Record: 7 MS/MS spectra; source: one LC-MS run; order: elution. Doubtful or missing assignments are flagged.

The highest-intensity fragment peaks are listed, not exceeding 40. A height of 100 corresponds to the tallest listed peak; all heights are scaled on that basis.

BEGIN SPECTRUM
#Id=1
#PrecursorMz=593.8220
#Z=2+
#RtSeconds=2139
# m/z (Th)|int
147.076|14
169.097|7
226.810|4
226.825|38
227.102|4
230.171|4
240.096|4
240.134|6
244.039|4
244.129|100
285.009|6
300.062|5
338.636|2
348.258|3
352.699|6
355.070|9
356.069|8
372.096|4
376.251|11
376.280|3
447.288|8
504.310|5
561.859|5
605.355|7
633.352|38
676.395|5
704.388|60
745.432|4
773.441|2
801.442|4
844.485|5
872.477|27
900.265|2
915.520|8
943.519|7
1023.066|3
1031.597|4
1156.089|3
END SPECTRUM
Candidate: (+304.21)-AAGEAPAAPQ (99%)
Formula: C45[13C]7H84N12[15N]2O17
Matched intensity: 73%
Explained peaks:
147.08	y1
169.10	AP internal
227.10	y2-NH3
240.13	APA internal
244.13	y2
348.26	a1
376.25	b1
447.29	b2
504.31	b3
605.36	a4
633.35	b4
676.40	a5
704.39	b5
773.44	a6
801.44	b6
844.49	a7
872.48	b7
915.52	a8
943.52	b8

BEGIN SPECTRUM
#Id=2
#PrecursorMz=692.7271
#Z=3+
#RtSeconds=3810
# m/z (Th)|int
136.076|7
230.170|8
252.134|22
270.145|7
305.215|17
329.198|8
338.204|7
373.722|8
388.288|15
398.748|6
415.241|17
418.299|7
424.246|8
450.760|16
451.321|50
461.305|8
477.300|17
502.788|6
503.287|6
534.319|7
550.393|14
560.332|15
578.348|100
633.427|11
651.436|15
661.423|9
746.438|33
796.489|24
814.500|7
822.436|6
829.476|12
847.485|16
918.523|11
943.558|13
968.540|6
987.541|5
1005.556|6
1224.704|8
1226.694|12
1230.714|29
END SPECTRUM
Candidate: unknown

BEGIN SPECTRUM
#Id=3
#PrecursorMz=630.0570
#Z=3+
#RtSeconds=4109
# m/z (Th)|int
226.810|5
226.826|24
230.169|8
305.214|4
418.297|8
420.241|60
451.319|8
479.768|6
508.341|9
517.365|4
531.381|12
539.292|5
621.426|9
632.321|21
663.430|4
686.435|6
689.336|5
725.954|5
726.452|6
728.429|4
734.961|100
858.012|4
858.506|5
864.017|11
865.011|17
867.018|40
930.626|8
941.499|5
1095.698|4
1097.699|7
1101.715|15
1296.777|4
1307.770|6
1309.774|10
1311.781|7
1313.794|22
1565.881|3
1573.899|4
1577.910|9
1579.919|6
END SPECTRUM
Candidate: (+304.21)-DPN(+0.98)GIRPLVLGK(+304.21) (99%)
Formula: C73[13C]14H148N18[15N]4O23
Matched intensity: 50%
Explained peaks:
305.21	whole tag
420.24	b1
451.32	y1
479.77	b6++
508.34	y2
539.29	PN(+0.98)GIR internal
621.43	y3
632.32	b3
686.44	y10++
689.34	b4
726.45	y11-NH3++
734.96	y11++
930.63	y6
941.50	b6-NH3

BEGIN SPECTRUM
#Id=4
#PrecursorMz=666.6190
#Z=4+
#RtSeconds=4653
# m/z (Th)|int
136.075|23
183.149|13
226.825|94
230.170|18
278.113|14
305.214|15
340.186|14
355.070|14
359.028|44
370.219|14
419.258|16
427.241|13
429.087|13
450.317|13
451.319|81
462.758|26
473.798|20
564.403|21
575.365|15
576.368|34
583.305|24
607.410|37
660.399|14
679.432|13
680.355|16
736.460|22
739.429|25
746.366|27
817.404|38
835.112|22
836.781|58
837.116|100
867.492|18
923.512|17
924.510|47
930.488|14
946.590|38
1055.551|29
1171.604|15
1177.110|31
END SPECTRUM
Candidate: (+304.21)-DYYAIMGVK(+304.21)PTDDLK(+304.21) + a sodium ion in place of a proton (+21.982 Da) (site open) (90%)
Explained peaks:
136.08	imm(Y)
305.21	whole tag
451.32	y1
564.40	y2
583.31	b2
679.43	y3
746.37	b3
817.40	b4
867.49	y10++
924.51	b11++
930.49	b5

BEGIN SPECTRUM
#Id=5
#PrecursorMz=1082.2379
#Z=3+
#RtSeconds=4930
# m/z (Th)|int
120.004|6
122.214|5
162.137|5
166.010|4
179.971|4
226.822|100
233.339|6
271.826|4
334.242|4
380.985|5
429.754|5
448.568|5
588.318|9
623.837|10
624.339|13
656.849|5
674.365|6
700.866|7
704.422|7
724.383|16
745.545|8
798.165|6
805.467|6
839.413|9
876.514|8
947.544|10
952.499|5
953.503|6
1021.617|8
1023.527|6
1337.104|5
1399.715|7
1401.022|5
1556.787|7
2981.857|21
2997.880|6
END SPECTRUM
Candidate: (+304.21)-INTATAANNATAVTAGVVYNALN(+0.98)GNIAHGR (90%)
Formula: C132[13C]7H227N41[15N]2O46
Matched intensity: 23%
Source protein: Uncharacterized protein (Bd2530, Q6MK80)
Protein positions: 288-317
Explained peaks:
704.42	b4
724.38	y7
805.47	b5
839.41	y8
876.51	b6
947.54	b7
952.50	y9
953.50	y9 M+1
1023.53	y10
1399.72	y13

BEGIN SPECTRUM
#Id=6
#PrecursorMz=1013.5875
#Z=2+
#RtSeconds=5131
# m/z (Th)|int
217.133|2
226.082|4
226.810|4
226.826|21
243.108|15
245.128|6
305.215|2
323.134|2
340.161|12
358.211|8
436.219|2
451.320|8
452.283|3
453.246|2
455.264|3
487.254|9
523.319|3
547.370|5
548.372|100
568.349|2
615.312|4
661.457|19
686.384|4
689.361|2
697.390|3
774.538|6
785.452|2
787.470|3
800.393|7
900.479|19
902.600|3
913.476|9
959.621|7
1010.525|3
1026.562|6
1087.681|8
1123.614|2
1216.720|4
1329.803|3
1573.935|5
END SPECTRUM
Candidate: NQPLPFLEGAGQIIPK(+304.21) (99%)
Formula: C88[13C]7H153N21[15N]2O25
Matched intensity: 73%
Source protein: Peptidyl-prolyl cis-trans isomerase (B9G79_16630, A0A1Z3NCB3)
Protein positions: 25-40
Explained peaks:
217.13	PF-CO internal
226.08	b2-NH3
243.11	b2
245.13	PF internal
305.22	whole tag
323.13	b3-NH3
340.16	b3
358.21	LPF internal
436.22	b4-NH3
451.32	y1
453.25	b4
455.26	PLPF internal
487.25	PFLE internal
548.37	y2
568.35	PLPFL internal
615.31	PFLEGA internal
661.46	y3
697.39	PLPFLE internal
774.54	y4
787.47	y12++
902.60	y5
959.62	y6
1087.68	y8
1216.72	y9
1329.80	y10
1573.94	y12

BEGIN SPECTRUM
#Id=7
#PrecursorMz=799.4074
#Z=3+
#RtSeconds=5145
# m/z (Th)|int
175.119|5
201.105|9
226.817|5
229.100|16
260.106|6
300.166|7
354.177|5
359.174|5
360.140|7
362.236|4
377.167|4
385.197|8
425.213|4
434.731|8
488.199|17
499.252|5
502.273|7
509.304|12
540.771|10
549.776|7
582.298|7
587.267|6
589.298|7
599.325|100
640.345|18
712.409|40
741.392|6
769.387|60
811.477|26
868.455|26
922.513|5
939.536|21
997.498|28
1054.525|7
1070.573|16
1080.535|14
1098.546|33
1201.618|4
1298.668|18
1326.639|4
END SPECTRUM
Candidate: (+304.21)-GFMEVETPMMQVIPGGAAAR (99%)
Formula: C98[13C]7H171N25[15N]2O30S3
Matched intensity: 90%
Explained peaks:
175.12	y1
201.11	PM-CO internal
229.10	PM internal
260.11	MQ internal
300.17	y7++
354.18	PGGAA internal
359.17	MQV internal
360.14	PMM internal
362.24	b1
425.21	PGGAAA internal
488.20	PMMQ internal
502.27	y6
509.30	b2
582.30	y7-NH3
587.27	PMMQV internal
599.33	y7
640.35	b3
712.41	y8
741.39	a4
769.39	b4
811.48	y9
868.46	b5
922.51	y10-NH3
939.54	y10
997.50	b6
1070.57	y11
1080.54	b7-H2O
1098.55	b7
1201.62	y12
1298.67	y13
1326.64	b9

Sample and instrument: The peptides result from digestion with trypsin. Source instrument: Orbitrap Fusion Lumos.